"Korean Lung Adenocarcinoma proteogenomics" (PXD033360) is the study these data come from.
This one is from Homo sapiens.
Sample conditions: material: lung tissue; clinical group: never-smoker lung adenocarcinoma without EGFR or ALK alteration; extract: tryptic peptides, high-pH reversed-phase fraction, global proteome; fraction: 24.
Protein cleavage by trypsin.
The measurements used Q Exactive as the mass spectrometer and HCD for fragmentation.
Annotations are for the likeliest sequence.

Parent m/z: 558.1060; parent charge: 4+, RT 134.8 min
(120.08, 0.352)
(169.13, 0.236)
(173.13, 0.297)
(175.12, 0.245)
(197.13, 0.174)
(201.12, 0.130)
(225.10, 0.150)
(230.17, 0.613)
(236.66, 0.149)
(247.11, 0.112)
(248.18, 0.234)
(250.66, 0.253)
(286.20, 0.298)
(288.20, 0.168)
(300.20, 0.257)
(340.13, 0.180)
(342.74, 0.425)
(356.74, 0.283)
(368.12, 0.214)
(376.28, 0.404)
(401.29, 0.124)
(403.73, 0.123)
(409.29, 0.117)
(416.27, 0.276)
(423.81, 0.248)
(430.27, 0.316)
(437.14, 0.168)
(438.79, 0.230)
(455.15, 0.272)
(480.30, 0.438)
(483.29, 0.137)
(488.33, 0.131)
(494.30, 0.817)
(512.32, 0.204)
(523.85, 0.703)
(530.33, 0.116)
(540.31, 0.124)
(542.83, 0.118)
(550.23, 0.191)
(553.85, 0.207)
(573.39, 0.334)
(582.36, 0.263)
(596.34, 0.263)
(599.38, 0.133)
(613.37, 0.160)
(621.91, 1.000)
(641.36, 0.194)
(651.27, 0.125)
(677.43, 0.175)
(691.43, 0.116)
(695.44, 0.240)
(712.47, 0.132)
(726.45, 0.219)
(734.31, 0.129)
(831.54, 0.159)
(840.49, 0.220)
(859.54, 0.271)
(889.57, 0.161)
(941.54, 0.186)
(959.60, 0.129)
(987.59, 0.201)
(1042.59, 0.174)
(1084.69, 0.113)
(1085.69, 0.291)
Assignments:
imm(F): 120.08
int(PV-CO): 169.13
int(PV): 197.13
tag ion: 230.17
b2²⁺: 250.66
b3²⁺: 300.20
b4²⁺: 356.74
y1: 376.28
y3²⁺: 423.81
b5²⁺: 430.27
b2-NH3: 483.29
y4²⁺: 488.33
b6²⁺: 494.30
y5²⁺: 523.85
b7²⁺: 542.83
p-NH3⁴⁺: 553.85
y6²⁺: 573.39
b3-NH3: 582.36
b3: 599.38
y7²⁺: 621.91
y8-NH3²⁺: 677.43
b4-NH3: 695.44
b4: 712.47
a5: 831.54
b5: 859.54
a6: 959.60
b6: 987.59
Putative peptide: (+229.16)-RNVIFQPVAELK(+229.16)K(+229.16)
How sure: very high
Modified residues: a TMT 6/10/11-plex tag on the N-terminus, a TMT 6/10/11-plex tag on K12 and a TMT 6/10/11-plex tag on K13
Elemental formula: C95[13C]12H180N23[15N]3O24
Calculated monoisotopic mass: 2228.3977 Da
Precursor error: -1.3 ppm
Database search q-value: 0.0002
Organism: Homo sapiens
Precursor neutral mass: 2228.395 Da